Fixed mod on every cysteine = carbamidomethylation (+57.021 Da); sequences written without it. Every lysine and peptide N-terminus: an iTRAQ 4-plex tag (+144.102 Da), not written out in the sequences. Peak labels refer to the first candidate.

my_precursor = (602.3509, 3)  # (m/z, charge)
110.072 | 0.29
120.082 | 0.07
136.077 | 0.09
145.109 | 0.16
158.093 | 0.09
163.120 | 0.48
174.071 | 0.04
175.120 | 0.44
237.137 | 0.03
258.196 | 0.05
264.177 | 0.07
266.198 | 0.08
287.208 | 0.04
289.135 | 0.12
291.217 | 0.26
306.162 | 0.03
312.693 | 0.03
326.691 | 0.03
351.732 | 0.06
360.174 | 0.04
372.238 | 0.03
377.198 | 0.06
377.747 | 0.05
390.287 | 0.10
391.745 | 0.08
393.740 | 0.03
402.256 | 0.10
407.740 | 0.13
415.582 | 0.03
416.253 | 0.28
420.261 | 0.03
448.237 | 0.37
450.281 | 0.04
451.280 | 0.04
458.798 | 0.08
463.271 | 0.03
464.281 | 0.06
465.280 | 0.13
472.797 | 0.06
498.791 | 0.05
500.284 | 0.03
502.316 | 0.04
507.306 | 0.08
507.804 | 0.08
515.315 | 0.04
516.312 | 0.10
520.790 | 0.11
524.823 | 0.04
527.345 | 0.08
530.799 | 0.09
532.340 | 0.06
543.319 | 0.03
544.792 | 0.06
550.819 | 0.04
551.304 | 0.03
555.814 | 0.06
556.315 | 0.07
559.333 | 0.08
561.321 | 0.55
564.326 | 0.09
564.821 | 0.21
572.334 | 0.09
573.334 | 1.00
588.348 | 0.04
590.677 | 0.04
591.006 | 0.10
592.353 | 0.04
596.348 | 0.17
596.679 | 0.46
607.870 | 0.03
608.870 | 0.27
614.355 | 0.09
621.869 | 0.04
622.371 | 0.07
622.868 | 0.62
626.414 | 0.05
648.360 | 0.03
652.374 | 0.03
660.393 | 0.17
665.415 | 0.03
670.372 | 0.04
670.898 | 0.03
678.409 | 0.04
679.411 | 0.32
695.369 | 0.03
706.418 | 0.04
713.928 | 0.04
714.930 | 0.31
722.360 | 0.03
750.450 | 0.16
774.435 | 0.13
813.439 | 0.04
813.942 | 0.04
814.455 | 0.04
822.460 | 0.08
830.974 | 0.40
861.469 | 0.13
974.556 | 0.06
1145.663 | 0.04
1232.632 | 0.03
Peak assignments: 175.12 is y1+ +R; 306.16 is y2+ +M; 377.20 is y3+ +A; 448.24 is y4+ +A; 561.32 is y5+ +L; 660.39 is y6+ +V; 774.44 is y7+ +N; 861.47 is y8+ +S; 974.56 is y9+ +L; 1232.63 is y11+ +EE; 287.21 is b2++ +KR; 351.73 is b3++ +E; 416.25 is b4++ +E; 472.80 is b5++ +L; 516.31 is b6++ +S; 1145.66 is b7+ +N; 573.33 is b7++; 622.87 is b8++ +V; 679.41 is b9++ +L; 714.93 is b10++ +A; 750.45 is b11++ +A; 158.09 is y1-NH3+; 289.14 is y2-NH3+; 360.17 is y3-NH3+; 407.74 is b4-NH3++; 464.28 is b5-NH3++; 507.31 is b6-H2O++; 507.80 is b6-NH3++; 564.33 is b7-H2O++; 564.82 is b7-NH3++; 614.36 is b8-NH3++; 670.90 is b9-NH3++; 706.42 is b10-NH3++; 596.35 is prec-H2O+++; 596.68 is prec-NH3+++; 145.11 is intact tag
Likeliest peptide: KREELSNVLAAMR [firm]
Calculated monoisotopic mass: 1804.0233 Da
Precursor mass error: +4.2 ppm
Share of listed intensity explained: 58%
Cleavages seen: 11 of 12
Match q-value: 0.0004
Protein: Large ribosomal subunit protein eL36 (RPL36, Q9Y3U8)
Stretches of unproven order: K1-R2

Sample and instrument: The sample was obtained from Homo sapiens. Sample conditions: strain: HCT116; material: cells; health: colorectal cancer; itraq mix: metastatic clone (116, 117) vs non-metastatic parent clone (114, 115). Enzymatic digestion was performed using trypsin. Recorded on LTQ Orbitrap Velos.